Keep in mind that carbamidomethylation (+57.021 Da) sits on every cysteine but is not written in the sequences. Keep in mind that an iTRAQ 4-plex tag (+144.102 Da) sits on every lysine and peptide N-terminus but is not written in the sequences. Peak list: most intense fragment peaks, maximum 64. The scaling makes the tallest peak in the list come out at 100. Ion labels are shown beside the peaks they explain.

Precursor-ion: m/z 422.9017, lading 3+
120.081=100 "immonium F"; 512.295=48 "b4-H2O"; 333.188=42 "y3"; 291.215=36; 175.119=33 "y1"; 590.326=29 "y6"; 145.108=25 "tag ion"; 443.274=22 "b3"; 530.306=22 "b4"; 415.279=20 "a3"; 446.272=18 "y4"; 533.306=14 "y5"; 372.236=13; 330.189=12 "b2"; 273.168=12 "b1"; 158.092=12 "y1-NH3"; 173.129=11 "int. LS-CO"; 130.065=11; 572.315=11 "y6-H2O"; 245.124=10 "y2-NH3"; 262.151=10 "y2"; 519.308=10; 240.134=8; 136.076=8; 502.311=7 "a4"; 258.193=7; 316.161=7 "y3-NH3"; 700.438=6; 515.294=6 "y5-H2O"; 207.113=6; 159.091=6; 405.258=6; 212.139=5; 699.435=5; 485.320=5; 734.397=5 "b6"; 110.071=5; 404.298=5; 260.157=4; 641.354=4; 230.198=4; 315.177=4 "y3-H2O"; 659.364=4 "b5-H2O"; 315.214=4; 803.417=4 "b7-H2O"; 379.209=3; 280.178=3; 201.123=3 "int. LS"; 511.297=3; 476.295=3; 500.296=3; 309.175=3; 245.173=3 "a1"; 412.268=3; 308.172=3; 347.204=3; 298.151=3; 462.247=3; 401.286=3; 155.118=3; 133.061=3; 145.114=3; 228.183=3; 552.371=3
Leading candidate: QGLSFGSLASR (0.99)
Molecular formula: C52[13C]3H91N16[15N]O17 | Monoisotopic mass: 1265.6850 Da | Intensity explained: 70% | From protein: Mitochondrial import inner membrane translocase subunit TIM50 (Timm50, Q9D880) | Position in protein: 335-345

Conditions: Biological source: Mus musculus. Sample conditions: material: sperm; itraq mix: Cmtm4 knockout and wild type. The proteins were cleaved with trypsin. MS/MS acquired on Q Exactive.